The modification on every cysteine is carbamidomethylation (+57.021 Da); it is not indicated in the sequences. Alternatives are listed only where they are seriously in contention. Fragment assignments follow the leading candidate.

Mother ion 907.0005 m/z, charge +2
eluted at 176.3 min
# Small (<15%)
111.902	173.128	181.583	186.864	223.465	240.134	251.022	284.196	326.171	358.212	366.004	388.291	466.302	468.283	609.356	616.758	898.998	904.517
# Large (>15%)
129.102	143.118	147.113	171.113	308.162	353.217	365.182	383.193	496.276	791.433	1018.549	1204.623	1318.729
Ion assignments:
147.113: y1 +K
388.291: y3 +KL
791.433: y7
904.517: y8 +L
1018.549: y9 +N
1204.623: y10 +W
326.171: b3 +(pyro)-QIT
383.193: b4 +G
496.276: b5 +L
609.356: b6 +L
129.102: y1-H2O
308.162: b3-H2O
365.182: b4-H2O
468.283: a5
143.118: int GL-CO
171.113: int GL
284.196: int GLL
Peptide matches:
* (pyro)-QITGLLWNLSSNDKLK	confident
Theoretical neutral mass: 1811.9781 Da | Bonds covered: 9 of 15 | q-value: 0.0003 | Source protein: Isoform 1 of Plakophilin-2 (PKP2, Q99959-2) | Position in protein: 457-472 | Observed mass: 1811.986 Da

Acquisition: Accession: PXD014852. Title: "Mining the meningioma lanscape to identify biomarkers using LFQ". Source species: Homo sapiens. Conditions of this sample: material: brain tumor tissue; clinical group: meningioma. The peptides come from proteins digested with trypsin. Acquired on Q Exactive with HCD.